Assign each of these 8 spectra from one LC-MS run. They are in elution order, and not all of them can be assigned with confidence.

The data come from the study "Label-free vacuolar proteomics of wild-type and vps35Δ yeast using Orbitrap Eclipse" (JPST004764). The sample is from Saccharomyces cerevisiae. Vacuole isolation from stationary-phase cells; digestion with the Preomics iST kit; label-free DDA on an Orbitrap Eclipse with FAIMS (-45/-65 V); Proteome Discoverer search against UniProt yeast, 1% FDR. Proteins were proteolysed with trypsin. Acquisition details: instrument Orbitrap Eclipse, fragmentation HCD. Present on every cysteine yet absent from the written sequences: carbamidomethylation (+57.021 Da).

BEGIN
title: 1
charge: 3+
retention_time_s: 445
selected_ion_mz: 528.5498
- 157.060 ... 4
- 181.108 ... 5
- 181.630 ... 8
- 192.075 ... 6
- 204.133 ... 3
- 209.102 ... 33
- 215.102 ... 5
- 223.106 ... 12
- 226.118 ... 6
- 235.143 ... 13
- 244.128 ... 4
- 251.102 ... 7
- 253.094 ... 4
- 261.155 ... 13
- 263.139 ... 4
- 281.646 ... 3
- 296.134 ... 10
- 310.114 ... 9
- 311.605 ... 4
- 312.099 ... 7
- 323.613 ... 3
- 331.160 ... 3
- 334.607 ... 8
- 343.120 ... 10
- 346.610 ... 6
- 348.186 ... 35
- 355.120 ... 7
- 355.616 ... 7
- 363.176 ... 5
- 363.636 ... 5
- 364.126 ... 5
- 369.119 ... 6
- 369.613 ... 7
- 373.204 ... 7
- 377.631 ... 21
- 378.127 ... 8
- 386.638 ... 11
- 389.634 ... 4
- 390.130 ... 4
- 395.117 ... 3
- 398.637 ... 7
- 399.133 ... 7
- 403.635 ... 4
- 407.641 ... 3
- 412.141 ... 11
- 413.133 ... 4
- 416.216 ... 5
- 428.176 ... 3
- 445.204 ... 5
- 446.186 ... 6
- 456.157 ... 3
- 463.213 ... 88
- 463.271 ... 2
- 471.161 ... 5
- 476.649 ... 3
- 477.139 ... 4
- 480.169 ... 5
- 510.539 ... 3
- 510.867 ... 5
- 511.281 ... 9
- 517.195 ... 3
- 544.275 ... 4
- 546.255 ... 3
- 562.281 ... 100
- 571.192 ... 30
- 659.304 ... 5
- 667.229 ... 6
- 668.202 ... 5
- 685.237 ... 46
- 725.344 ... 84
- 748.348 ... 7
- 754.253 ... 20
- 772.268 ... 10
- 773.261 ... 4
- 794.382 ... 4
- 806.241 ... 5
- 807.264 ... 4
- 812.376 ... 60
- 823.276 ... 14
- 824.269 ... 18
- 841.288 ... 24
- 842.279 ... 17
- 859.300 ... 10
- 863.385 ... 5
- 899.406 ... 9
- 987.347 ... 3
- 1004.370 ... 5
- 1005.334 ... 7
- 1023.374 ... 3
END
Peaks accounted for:
m/z 261.16: y2
m/z 348.19: y3
m/z 463.21: y4
m/z 562.28: y5
m/z 281.65: y5++
m/z 725.34: y6
m/z 363.18: y6++
m/z 812.38: y7
m/z 899.41: y8
m/z 209.10: b2
m/z 296.13: b3
m/z 571.19: b5
m/z 685.24: b6
m/z 343.12: b6++
m/z 772.27: b7
m/z 386.64: b7++
m/z 859.30: b8
m/z 244.13: y2-NH3
m/z 331.16: y3-NH3
m/z 445.20: y4-H2O
m/z 446.19: y4-NH3
m/z 223.11: y4-H2O++
m/z 544.28: y5-H2O
m/z 667.23: b6-H2O
m/z 668.20: b6-NH3
m/z 334.61: b6-NH3++
m/z 754.25: b7-H2O
m/z 377.63: b7-H2O++
m/z 378.13: b7-NH3++
m/z 841.29: b8-H2O
m/z 842.28: b8-NH3
m/z 1005.33: b9-NH3
m/z 181.11: a2
m/z 215.10: int(VD)
m/z 235.14: int(YV-CO)
m/z 251.10: int(SY)
m/z 263.14: int(YV)
m/z 477.14: int(SCN(deam)N)
Likeliest peptide: AHSCN(deam)NSSYVDSNK 95%
Chemical formula: C62H94N20O27S
Mass error: -2.7 ppm
From protein: Non-classical export protein 2 (NCE102, Q12207)
Residues: 95-108

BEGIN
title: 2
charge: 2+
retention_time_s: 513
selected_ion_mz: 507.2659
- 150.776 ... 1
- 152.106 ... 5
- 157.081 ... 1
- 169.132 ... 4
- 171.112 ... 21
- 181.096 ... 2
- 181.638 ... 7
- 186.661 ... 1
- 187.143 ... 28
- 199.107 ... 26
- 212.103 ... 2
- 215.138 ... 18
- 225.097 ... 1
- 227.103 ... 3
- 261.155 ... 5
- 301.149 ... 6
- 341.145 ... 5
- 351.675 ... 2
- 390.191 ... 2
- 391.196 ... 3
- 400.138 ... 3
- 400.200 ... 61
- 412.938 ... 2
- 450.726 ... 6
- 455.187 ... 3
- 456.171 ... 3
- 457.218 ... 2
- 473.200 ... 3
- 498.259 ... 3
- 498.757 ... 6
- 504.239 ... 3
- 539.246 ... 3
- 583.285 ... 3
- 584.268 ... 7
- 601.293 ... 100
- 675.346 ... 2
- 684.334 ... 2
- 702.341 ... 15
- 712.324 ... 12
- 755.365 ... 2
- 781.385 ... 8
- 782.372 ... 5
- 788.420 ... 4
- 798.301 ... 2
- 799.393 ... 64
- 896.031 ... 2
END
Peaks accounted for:
m/z 261.16: y2
m/z 390.19: y3
m/z 504.24: y4
m/z 601.29: y5
m/z 301.15: y5++
m/z 702.34: y6
m/z 351.68: y6++
m/z 799.39: y7
m/z 400.20: y7++
m/z 450.73: y8++
m/z 215.14: b2
m/z 583.29: y5-H2O
m/z 584.27: y5-NH3
m/z 684.33: y6-H2O
m/z 781.39: y7-H2O
m/z 782.37: y7-NH3
m/z 391.20: y7-H2O++
m/z 187.14: a2
m/z 498.26: precursor-H2O++
m/z 498.76: precursor-NH3++
m/z 171.11: int(TP-CO)
m/z 181.10: int(TP-H2O)
m/z 199.11: int(TP)
m/z 212.10: int(PN)
m/z 341.15: int(PNE)
m/z 455.19: int(PNEN)
m/z 539.25: int(PTPNE)
Likeliest peptide: LTPTPNENK 99%
Chemical formula: C43H72N12O16
Mass error: -1.7 ppm
From protein: GTP-binding protein YPT31/YPT8 (YPT31, P38555)
Residues: 207-215

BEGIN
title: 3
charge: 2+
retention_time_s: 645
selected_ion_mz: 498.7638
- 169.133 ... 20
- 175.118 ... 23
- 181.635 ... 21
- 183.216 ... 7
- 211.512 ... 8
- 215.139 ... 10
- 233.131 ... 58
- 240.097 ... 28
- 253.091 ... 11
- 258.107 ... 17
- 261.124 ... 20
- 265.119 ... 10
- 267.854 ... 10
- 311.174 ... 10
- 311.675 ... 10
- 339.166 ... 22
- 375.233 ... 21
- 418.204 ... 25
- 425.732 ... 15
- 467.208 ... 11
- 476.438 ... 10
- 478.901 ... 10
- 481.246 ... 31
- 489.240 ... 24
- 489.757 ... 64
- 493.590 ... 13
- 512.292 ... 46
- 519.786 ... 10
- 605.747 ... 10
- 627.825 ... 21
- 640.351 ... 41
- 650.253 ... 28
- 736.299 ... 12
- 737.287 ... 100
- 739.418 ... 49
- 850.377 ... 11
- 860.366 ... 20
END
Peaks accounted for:
m/z 175.12: y1
m/z 375.23: y3
m/z 512.29: y4
m/z 640.35: y5
m/z 739.42: y6
m/z 258.11: b2
m/z 311.68: y5-H2O++
m/z 425.73: y7-NH3++
m/z 240.10: b2-H2O
m/z 339.17: b3-H2O
m/z 489.76: precursor-H2O++
Likeliest peptide: EQVQHTVR 99%
Chemical formula: C41H69N15O14
Mass error: -1.8 ppm
From protein: Vacuolar transporter chaperone complex subunit 4 (VTC4, P47075)
Residues: 79-86

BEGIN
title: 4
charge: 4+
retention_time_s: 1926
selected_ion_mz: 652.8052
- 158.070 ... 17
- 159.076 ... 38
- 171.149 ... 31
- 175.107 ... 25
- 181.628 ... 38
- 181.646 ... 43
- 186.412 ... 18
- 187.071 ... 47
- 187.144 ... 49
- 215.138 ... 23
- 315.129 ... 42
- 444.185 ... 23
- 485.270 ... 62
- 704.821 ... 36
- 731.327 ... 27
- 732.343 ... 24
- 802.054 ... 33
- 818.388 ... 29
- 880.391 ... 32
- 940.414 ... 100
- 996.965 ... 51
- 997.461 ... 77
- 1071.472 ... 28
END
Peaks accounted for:
m/z 1071.47: y9
m/z 704.82: y12++
m/z 818.39: y14++
m/z 940.41: y16++
m/z 996.97: y17++
m/z 732.34: y19+++
m/z 187.07: b2
m/z 315.13: b3
m/z 159.08: a2
m/z 187.14: int(TI-CO)
m/z 215.14: int(TI)
m/z 997.46: y17++ M+1
Likeliest peptide: GEQVTTIDENISHLHDNMQNANK 90%
Chemical formula: C106H170N34O41S
Mass error: -2.5 ppm
From protein: Syntaxin VAM3 (VAM3, Q12241)
Residues: 225-247

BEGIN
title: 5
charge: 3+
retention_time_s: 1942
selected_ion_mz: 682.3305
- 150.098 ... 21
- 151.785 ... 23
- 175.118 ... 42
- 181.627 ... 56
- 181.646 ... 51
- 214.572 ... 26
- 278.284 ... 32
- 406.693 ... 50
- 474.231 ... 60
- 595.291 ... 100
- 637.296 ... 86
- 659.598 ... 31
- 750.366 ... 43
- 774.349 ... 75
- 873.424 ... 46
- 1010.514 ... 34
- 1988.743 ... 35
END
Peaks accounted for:
m/z 175.12: y1
m/z 474.23: y4
m/z 637.30: y5
m/z 774.35: y6
m/z 873.42: y7
m/z 750.37: y12++
m/z 595.29: y14+++
Likeliest peptide: YPHFQVHYVVHYPSDR as its M+1 isotope 90%
Chemical formula: C97H130N26O24
From protein: Plasma membrane-associated coenzyme Q6 reductase PGA3 (PGA3, Q12746)
Residues: 234-249

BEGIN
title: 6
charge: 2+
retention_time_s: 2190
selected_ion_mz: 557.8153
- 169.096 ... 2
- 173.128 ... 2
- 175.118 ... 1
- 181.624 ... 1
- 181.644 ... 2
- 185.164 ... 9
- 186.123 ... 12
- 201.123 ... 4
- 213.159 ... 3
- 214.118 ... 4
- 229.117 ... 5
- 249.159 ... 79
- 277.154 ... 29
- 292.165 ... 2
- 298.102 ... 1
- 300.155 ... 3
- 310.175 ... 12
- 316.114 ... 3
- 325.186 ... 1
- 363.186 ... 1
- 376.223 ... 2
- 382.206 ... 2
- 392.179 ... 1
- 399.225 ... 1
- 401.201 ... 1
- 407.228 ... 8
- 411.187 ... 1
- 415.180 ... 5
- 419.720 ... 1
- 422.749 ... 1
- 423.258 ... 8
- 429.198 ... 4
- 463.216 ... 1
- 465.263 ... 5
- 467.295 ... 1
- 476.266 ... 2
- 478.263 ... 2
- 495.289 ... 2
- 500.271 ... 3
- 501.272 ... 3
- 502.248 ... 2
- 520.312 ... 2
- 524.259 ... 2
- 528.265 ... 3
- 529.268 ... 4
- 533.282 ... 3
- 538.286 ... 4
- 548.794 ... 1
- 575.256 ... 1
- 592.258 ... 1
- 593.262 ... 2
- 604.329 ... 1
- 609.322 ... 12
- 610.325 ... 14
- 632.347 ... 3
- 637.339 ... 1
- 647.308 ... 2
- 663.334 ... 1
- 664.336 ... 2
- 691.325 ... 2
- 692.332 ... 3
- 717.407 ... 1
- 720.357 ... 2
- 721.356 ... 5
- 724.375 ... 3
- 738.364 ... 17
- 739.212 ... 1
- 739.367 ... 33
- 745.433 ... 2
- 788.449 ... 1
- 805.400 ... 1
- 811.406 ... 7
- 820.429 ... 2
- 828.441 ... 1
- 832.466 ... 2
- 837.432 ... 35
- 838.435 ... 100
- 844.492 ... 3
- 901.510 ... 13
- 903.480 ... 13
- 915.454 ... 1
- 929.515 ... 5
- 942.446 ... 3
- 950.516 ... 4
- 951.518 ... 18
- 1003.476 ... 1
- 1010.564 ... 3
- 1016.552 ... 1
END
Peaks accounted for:
m/z 310.18: y2
m/z 407.23: y3
m/z 520.31: y4
m/z 844.49: y7
m/z 422.75: y7++
m/z 901.51: y8
m/z 214.12: b2
m/z 292.17: y2-H2O
m/z 186.12: a2
Likeliest peptide: NVGPNLLPYK 70%

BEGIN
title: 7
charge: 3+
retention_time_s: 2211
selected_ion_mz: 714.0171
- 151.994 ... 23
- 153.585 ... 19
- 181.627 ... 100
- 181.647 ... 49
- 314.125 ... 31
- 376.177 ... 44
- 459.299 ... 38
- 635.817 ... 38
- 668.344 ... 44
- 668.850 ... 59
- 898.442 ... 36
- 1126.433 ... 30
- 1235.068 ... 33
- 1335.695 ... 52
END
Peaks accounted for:
m/z 376.18: y3
m/z 1335.70: y12
m/z 668.34: y12++
m/z 898.44: y16++
m/z 635.82: b12++
m/z 668.85: y12++ M+1
Likeliest peptide: SEQVSHHPPVTAFSIFNDK 45%

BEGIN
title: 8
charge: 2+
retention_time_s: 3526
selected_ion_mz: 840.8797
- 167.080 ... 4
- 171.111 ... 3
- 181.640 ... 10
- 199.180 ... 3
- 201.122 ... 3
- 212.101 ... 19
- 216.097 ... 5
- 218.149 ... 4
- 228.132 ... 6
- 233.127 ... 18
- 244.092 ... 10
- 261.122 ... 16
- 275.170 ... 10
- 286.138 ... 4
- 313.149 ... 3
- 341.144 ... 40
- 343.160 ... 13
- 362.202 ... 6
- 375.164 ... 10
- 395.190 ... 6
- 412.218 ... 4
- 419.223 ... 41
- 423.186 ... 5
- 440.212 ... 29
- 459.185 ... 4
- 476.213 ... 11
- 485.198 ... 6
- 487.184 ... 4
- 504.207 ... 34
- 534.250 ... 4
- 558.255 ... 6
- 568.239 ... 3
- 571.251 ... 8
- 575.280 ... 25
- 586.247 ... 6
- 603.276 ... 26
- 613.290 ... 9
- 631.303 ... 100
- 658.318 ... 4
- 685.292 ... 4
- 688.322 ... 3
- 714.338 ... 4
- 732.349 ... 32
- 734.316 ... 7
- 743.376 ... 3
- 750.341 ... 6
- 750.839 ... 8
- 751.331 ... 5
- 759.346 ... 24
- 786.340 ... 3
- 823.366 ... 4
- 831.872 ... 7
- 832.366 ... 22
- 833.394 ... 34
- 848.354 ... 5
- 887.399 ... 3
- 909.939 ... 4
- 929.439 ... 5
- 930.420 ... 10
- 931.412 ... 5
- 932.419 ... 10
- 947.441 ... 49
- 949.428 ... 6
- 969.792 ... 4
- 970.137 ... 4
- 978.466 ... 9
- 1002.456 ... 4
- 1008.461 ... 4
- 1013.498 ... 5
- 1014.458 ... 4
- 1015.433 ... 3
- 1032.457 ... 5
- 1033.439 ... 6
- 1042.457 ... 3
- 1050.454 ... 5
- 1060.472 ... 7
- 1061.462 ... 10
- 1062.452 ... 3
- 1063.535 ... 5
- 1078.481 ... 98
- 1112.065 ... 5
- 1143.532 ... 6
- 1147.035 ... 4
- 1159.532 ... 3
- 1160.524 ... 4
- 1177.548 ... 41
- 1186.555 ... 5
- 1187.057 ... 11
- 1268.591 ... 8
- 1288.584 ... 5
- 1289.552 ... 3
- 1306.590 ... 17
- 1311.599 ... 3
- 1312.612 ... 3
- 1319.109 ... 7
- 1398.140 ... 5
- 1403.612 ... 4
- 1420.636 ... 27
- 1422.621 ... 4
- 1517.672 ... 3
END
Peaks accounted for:
m/z 218.15: y2
m/z 275.17: y3
m/z 362.20: y4
m/z 419.22: y5
m/z 534.25: y6
m/z 631.30: y7
m/z 732.35: y8
m/z 833.39: y9
m/z 947.44: y10
m/z 1078.48: y11
m/z 1177.55: y12
m/z 1306.59: y13
m/z 1420.64: y14
m/z 1517.67: y15
m/z 759.35: y15++
m/z 261.12: b2
m/z 375.16: b3
m/z 504.21: b4
m/z 603.28: b5
m/z 734.32: b6
m/z 848.35: b7
m/z 1050.45: b9
m/z 201.12: y2-NH3
m/z 613.29: y7-H2O
m/z 714.34: y8-H2O
m/z 930.42: y10-NH3
m/z 1060.47: y11-H2O
m/z 1061.46: y11-NH3
m/z 1159.53: y12-H2O
m/z 1160.52: y12-NH3
m/z 1288.58: y13-H2O
m/z 1289.55: y13-NH3
m/z 1403.61: y14-NH3
m/z 750.34: y15-H2O++
m/z 750.84: y15-NH3++
m/z 487.18: b4-NH3
m/z 586.25: b5-NH3
m/z 233.13: a2
m/z 476.21: a4
m/z 575.28: a5
m/z 831.87: precursor-H2O++
m/z 832.37: precursor-NH3++
m/z 212.10: int(PN)
m/z 216.10: int(NT)
m/z 244.09: int(NE)
m/z 341.14: int(PNE)
m/z 343.16: int(NEV)
m/z 440.21: int(PNEV)
m/z 485.20: int(PDGSGA)
m/z 571.25: int(PNEVM)
m/z 685.29: int(PNEVMN)
Likeliest peptide: YPNEVMNTTPDGSGAK 99%
Chemical formula: C70H109N19O27S
Mass error: -0.7 ppm
From protein: Vacuolar protein sorting/targeting protein VPS10 (PEP1, P32319)
Residues: 552-567